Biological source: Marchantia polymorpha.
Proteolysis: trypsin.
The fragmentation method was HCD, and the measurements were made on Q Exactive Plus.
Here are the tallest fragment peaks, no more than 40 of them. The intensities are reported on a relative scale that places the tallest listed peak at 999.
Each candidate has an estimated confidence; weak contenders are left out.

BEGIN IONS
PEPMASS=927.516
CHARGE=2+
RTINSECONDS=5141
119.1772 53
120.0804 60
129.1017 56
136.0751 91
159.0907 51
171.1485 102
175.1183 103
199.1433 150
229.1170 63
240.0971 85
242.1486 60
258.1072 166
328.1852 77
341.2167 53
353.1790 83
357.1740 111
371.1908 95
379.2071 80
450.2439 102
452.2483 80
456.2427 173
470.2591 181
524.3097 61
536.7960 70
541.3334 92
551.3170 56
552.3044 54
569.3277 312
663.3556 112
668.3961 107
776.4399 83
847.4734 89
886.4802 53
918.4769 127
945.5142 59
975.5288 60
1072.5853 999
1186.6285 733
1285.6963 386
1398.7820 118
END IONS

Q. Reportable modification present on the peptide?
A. Negative.

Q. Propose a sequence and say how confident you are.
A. VVEQLVNPQALNVAGFR
How sure: 99%

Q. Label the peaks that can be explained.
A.
Imm-F: 120.0804
a2: 171.1485
y1: 175.1183
b2: 199.1433
int. VE: 229.1170
int. EQ-H2O: 240.0971
int. QL: 242.1486
int. EQ: 258.1072
b3: 328.1852
int. QLV: 341.2167
int. EQL-H2O: 353.1790
int. VEQ: 357.1740
int. EQL: 371.1908
y3: 379.2071
y4: 450.2439
b4: 456.2427
int. VEQL: 470.2591
y10++: 536.7960
a5: 541.3334
b5-H2O: 551.3170
b5-NH3: 552.3044
b5: 569.3277
y6: 663.3556
b6: 668.3961
y7: 776.4399
y8: 847.4734
y9: 975.5288
y10: 1072.5853
y11: 1186.6285
y12: 1285.6963
y13: 1398.7820